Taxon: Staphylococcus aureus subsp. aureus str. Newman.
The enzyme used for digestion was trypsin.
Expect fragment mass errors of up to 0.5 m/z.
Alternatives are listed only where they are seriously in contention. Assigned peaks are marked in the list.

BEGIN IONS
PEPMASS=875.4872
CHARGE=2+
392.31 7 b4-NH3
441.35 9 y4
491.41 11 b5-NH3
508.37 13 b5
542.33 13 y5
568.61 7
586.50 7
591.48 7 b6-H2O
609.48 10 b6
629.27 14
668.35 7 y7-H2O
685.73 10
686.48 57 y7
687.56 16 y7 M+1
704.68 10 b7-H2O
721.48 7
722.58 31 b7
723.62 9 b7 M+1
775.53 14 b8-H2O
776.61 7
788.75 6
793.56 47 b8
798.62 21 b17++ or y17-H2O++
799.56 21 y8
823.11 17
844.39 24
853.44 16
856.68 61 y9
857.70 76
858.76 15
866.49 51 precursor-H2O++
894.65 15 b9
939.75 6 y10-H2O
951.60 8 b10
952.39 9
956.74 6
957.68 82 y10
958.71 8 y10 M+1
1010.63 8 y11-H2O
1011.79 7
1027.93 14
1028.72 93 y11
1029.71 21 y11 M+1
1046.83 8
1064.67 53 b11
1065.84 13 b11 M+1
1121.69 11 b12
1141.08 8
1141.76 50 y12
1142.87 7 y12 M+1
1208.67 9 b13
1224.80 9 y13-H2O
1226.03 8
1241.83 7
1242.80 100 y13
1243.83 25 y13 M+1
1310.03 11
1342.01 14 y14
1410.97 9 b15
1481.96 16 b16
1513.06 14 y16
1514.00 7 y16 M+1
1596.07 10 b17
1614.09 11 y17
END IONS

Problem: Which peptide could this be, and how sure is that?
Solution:
- K(+8.01)TGNVTLATGIGSTTANK(+8.01)	almost certain

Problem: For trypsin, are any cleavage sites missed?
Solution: No site was missed.